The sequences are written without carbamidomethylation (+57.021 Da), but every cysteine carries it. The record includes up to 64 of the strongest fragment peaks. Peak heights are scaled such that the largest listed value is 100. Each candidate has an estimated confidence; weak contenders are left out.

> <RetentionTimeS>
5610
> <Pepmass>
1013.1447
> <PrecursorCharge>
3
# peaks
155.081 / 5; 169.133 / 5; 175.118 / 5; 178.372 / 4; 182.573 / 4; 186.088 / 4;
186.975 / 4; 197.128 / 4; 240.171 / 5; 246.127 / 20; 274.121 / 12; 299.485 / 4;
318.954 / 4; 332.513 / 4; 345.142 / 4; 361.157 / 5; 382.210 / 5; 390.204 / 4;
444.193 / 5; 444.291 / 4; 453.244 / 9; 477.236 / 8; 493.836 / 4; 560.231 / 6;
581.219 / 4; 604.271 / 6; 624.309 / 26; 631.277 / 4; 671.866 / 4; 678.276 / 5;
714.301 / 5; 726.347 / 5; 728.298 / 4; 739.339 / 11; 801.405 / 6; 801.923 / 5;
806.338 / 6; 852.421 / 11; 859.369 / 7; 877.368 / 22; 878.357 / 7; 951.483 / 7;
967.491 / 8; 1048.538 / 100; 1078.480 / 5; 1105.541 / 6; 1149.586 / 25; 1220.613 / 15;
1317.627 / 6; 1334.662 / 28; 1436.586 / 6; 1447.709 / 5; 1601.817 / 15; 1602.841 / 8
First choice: [Carbamyl]-MVSTSEQAPSSSSNPGINATPVLDFSGGTR [high, 85%]
PTMs: carbamylation on the N-terminus
Theoretical neutral mass: 3036.4095 Da
Error: +0.9 ppm
Matched intensity: 78%
Measured neutral mass: 3036.412 Da
Residues the ladder does not order: M1-V2, T4-E6, P9-N14, P15-I17, G27-T29
Peak labels:
| m/z | ion |
|---|---|
| 175.118 | y1 |
| 390.204 | y4 |
| 477.236 | y5 |
| 624.309 | y6 |
| 739.339 | y7 |
| 852.421 | y8 |
| 951.483 | y9 |
| 1048.538 | y10 |
| 1149.586 | y11 |
| 1220.613 | y12 |
| 1334.662 | y13 |
| 1601.817 | y16 |
| 801.405 | y16(2+) |
| 274.121 | b2 |
| 361.157 | b3 |
| 678.276 | b6 |
| 806.338 | b7 |
| 877.368 | b8 |
| 1436.586 | b14 |
| 1317.627 | y13-NH3 |
| 444.193 | b4-H2O |
| 859.369 | b8-H2O |
| 246.127 | a2 |
| 155.081 | internal PG |
| 169.133 | internal PV-CO |
| 186.088 | internal NA |
| 197.128 | internal PV |
| 345.142 | internal SEQ |
| 382.210 | internal NPGI |
| 453.244 | internal PGINA |
| 560.231 | internal PSSSSN |

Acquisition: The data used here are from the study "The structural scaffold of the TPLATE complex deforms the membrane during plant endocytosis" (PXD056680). The sample originates from Arabidopsis thaliana. The peptides come from proteins digested with trypsin.